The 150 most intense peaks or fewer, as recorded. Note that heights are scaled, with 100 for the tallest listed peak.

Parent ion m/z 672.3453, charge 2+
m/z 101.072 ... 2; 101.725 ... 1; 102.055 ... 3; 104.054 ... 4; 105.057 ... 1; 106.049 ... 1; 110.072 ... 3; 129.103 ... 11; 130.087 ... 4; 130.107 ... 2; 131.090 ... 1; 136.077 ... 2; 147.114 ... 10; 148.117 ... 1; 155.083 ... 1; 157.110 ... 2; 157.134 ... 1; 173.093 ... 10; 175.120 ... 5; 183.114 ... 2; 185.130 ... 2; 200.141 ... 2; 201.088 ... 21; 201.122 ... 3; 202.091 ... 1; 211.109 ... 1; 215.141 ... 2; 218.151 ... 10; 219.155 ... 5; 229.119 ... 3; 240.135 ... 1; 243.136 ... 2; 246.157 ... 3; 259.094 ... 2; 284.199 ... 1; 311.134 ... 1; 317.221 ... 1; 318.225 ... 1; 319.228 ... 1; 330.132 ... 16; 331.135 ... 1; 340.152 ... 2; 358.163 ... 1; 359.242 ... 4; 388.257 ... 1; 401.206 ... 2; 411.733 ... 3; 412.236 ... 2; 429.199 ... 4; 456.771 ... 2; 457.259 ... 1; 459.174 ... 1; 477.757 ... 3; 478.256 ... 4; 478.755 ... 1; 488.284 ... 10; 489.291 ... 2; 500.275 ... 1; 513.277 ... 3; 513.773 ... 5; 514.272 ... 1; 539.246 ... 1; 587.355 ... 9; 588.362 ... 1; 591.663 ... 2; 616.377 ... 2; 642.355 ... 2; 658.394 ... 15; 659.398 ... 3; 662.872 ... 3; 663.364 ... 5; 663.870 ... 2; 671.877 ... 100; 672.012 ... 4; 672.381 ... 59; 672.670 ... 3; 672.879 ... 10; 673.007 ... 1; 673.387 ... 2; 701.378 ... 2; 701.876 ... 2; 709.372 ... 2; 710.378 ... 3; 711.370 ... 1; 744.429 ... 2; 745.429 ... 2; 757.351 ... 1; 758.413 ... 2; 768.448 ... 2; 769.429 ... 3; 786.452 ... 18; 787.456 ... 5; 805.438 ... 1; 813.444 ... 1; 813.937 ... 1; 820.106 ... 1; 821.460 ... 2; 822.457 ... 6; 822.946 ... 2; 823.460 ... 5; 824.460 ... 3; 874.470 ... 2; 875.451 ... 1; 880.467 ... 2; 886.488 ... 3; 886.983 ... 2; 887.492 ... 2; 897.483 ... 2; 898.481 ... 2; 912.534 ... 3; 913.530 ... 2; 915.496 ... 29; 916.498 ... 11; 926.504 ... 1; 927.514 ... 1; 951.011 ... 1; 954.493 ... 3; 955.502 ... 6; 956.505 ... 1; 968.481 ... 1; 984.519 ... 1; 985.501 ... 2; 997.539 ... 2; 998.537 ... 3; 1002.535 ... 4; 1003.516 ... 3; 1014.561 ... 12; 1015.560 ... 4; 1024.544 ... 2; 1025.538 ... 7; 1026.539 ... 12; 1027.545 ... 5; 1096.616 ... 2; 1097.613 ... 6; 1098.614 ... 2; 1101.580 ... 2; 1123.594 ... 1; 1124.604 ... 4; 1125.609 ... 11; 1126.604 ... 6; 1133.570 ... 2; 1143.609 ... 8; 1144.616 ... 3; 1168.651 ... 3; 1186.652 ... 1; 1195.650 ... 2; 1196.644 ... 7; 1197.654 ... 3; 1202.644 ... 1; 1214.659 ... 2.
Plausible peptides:
1. AEEVEQAVELAR: 99%
Mods: none; Theoretical neutral mass: 1342.6729 Da; Precursor mass error: +2.4 ppm; Bond coverage: 10 of 11; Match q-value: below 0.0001; Protein: UDP-N-acetylglucosamine 2-epimerase (DEACI_2087, A0A8S0X1H9); Residues: 321-332; Observed mass: 1342.676 Da; Stretches of unproven order: A1-E2
Peak identities: 101.072: imm. Q; 102.055: imm. E; 157.110: y1-H2O+; 157.134: int. LA-CO; 173.093: a2+; 175.120: y1+; 185.130: int. LA; 201.088: b2+; 202.091: b2+ 13C; 211.109: int. EV-H2O; 229.119: int. EV; 246.157: y2+; 259.094: int. EE; 330.132: b3+; 331.135: b3+ 13C; 340.152: int. EEV-H2O; 358.163: int. EEV; 359.242: y3+; 401.206: a4+; 429.199: b4+; 488.284: y4+; 489.291: y4+ 13C; 587.355: y5+; 588.362: y5+ 13C; 658.394: y6+; 659.398: y6+ 13C; 768.448: y7-H2O+; 769.429: y7-NH3+; 786.452: y7+; 787.456: y7+ 13C; 897.483: y8-H2O+; 898.481: y8-H2O+ 13C; 915.496: y8+; 916.498: y8+ 13C; 997.539: y9-NH3+; 1014.561: y9+; 1015.560: y9+ 13C; 1143.609: y10+; 1144.616: y10+ 13C
Probably co-isolated: IEKEIAQTVQEEARLEK (3+), giving 147.114: y1+; 243.136: b2+; 500.275: b4+; 745.429: y6+; 874.470: y7+; 1202.644: y10+

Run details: Source species: Acididesulfobacillus acetoxydans. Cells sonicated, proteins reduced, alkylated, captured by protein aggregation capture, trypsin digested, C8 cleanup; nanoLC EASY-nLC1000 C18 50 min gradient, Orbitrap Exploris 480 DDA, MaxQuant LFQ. The sample: strain: DSM 29876; material: cells; medium: anoxic basal medium with glycerol and yeast extract; time: mid-exponential phase; treatment: nitrate as electron acceptor (20 mM nitrate). Proteins were cut into peptides with trypsin. Instrument = Orbitrap Exploris 480; fragmentation = HCD.